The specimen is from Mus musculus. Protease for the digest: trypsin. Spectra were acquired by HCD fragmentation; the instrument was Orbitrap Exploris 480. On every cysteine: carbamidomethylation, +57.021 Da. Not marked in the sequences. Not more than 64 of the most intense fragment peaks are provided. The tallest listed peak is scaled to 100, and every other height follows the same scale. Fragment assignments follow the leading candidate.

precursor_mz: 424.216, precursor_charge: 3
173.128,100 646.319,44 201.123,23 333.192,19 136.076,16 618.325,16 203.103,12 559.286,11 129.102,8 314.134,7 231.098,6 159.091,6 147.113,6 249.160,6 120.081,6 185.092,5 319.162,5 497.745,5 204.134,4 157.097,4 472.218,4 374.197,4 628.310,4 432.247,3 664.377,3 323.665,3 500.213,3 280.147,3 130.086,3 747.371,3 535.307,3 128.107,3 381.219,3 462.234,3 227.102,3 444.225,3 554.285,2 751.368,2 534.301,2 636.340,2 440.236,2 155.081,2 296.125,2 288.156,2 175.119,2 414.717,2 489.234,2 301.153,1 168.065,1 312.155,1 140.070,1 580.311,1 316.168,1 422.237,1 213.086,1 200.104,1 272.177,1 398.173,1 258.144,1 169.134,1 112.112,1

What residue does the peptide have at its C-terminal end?
That is lysine (K).

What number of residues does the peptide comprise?
Its length is 10 residues.

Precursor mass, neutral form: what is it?
A neutral mass of 1269.626 Da follows from (m/z − 1.00728) × 3.

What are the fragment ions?
y(1) +K 147.113
y(3) +FQ 422.237
y(5) +DV 636.340
y(7)^2 +DK 440.236
y(8)^2 +D 497.745
y(9)^2 +I 554.285
y(1)-H2O 129.102
y(1)-NH3 130.086
y(2)-NH3 258.144
y(5)-H2O 618.325
y(8)-NH3^2 489.234
a(2) 249.160
immonium F 120.081
immonium Y 136.076

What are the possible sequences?
1. YIDDKDVFQK - very strong
Further peaks fit a co-eluting peptide: SISPEWK, charge 2, m/z 423.72; its peaks: b(2) 201.123, b(3) 288.156, y(2) 333.192, y(3) 462.234, y(4) 559.286, y(5) 646.319